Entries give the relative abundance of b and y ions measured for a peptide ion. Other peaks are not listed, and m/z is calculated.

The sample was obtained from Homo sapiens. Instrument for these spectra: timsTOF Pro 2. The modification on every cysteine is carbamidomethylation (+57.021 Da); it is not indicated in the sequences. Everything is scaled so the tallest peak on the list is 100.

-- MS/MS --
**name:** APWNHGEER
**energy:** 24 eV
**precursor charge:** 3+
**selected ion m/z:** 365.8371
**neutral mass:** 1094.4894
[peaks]
(304.16 : 66) <y2>
(314.15 : 92) <y5(2+)>
(355.18 : 97) <b3>
(371.17 : 76) <y6(2+)>
(433.20 : 38) <y3>
(464.21 : 64) <y7(2+)>
(490.23 : 80) <y4>
(512.73 : 100) <y8(2+)>
(627.28 : 33) <y5>
(741.33 : 71) <y6>
(927.41 : 14) <y7>

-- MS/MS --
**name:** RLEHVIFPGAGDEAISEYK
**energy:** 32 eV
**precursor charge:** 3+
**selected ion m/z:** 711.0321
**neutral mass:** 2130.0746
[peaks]
(268.65 : 16) <b4(2+)>
(310.18 : 10) <y2>
(318.18 : 30) <b5(2+)>
(374.73 : 44) <b6(2+)>
(399.24 : 24) <b3>
(439.22 : 18) <y3>
(448.26 : 42) <b7(2+)>
(496.79 : 23) <b8(2+)>
(525.30 : 23) <b9(2+)>
(526.25 : 12) <y4>
(536.29 : 33) <b4>
(541.75 : 6) <y10(2+)>
(560.82 : 48) <b10(2+)>
(618.79 : 100) <y12(2+)>
(635.36 : 46) <b5>
(639.33 : 14) <y5>
(646.84 : 26) <b12(2+)>
(692.33 : 43) <y13(2+)>
(710.37 : 27) <y6>
(711.36 : 64) <b13(2+)>
(746.88 : 24) <b14(2+)>
(748.45 : 28) <b6>
(839.41 : 16) <y7>
(895.51 : 33) <b7>
(954.44 : 7) <y8>
(992.99 : 26) <b18(2+)>
(1011.46 : 15) <y9>
(1082.50 : 11) <y10>
(1139.52 : 6) <y11>
(1236.57 : 5) <y12>
(1383.64 : 29) <y13>

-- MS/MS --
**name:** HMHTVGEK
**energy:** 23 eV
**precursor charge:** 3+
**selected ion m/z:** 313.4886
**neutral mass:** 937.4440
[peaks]
(269.11 : 86) <b2>
(333.18 : 25) <y3>
(406.17 : 100) <b3>
(432.25 : 27) <y4>
(507.21 : 55) <b4>
(533.29 : 50) <y5>
(670.35 : 50) <y6>

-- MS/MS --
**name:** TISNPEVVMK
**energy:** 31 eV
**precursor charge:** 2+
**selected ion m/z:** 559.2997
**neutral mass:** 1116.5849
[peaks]
(215.14 : 26) <b2>
(278.15 : 28) <y2>
(377.22 : 44) <y3>
(416.21 : 21) <b4>
(476.29 : 21) <y4>
(605.33 : 21) <y5>
(702.39 : 100) <y6>
(816.43 : 22) <y7>
(903.46 : 64) <y8>
(1016.54 : 25) <y9>

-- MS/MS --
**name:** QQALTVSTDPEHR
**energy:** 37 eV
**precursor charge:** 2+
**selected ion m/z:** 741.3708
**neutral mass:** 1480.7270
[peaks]
(257.12 : 12) <b2>
(312.18 : 23) <y2>
(328.16 : 29) <b3>
(441.22 : 17) <y3>
(441.25 : 7) <b4>
(538.27 : 100) <y4>
(542.29 : 19) <b5>
(641.36 : 24) <b6>
(653.30 : 6) <y5>
(754.35 : 8) <y6>
(841.38 : 13) <y7>
(940.45 : 30) <y8>
(944.47 : 27) <b9>
(1041.50 : 13) <y9>
(1041.52 : 6) <b10>
(1225.62 : 23) <y11>
(1353.68 : 23) <y12>